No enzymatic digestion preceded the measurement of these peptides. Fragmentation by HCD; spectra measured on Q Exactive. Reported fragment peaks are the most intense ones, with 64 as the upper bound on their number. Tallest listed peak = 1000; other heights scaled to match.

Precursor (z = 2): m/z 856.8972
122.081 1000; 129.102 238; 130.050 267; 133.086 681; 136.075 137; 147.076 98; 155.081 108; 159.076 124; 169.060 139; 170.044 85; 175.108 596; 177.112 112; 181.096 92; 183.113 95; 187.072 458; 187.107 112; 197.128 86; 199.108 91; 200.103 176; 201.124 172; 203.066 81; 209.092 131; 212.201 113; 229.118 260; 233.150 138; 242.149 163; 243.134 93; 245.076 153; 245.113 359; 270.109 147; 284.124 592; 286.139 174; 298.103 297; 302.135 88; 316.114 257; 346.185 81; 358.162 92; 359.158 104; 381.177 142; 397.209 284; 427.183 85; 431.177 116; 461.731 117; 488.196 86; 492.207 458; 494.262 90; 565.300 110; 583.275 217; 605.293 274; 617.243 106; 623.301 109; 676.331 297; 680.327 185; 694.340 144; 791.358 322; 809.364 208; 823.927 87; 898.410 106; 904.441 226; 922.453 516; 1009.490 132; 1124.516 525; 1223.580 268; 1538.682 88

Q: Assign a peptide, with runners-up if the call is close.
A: EPPGELADISDVEGEVG
How sure: high

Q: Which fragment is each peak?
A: y2 175.108; PGE internal 284.124; b11 1124.516; b9 922.453; b5-H2O 492.207; b8-H2O 791.358; b7-H2O 676.331; EGE-H2O internal 298.103; PGEL internal 397.209; b6-H2O 605.293; b12 1223.580; EGE internal 316.114; PGELAD internal 583.275; b8 809.364; y3-H2O 286.139; b7 694.340; b4 381.177; b10 1009.490; b2-H2O 209.092; DISD internal 431.177; PPGELA internal 565.300; b6 623.301; a2 199.108; PPGEL internal 494.262; b15 1538.682; SDV internal 302.135

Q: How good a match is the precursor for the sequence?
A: The mass error is +0.6 ppm, as the calculated m/z is 856.8967.

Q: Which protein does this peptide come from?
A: UV excision repair protein RAD23 homolog A (RAD23A, P54725), residues 286 to 302.

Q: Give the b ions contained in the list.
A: b4, b6, b7, b8, b9, b10, b11, b12 and b15.

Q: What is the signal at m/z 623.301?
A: m/z 623.301 corresponds to b6, i.e. the first 6 residues (EPPGEL), charge 1+.